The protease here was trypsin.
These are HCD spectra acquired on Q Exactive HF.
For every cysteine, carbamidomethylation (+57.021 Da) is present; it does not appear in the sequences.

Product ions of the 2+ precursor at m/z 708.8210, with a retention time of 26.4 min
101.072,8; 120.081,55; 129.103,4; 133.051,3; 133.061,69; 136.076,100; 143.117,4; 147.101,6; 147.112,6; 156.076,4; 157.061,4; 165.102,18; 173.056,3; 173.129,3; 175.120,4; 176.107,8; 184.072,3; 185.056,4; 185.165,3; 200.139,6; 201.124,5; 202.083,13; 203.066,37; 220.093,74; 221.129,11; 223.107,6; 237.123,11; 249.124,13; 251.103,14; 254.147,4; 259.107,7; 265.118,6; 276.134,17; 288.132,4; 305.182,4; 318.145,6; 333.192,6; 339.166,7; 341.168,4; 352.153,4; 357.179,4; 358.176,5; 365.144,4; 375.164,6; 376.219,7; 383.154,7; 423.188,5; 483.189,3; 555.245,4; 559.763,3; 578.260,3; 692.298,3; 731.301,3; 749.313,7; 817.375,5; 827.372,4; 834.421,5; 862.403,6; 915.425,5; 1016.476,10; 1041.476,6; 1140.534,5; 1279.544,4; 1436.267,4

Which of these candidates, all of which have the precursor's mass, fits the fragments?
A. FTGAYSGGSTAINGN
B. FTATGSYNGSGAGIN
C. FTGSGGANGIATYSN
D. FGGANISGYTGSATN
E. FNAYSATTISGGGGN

C

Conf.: confident, 99%
Identified fragments: 120.081 [F immonium] | 133.061 [y1] | 136.076 [Y immonium] | 202.083 [y2-H2O] | 203.066 [y2-NH3] | 220.093 [y2] | 221.129 [a2] | 223.107 [int YS-CO] | 237.123 [int TY-CO] | 249.124 [b2] | 251.103 [int YS] | 265.118 [int TY] | 288.132 [b3-H2O] | 352.153 [int TYS] | 365.144 [y3-H2O] | 375.164 [b4-H2O] | 383.154 [y3] | 423.188 [int ATYS] | 555.245 [y5] | 578.260 [b7] | 692.298 [b8] | 731.301 [b9-H2O] | 749.313 [b9] | 862.403 [b10] | 915.425 [b11-H2O] | 1016.476 [b12-H2O]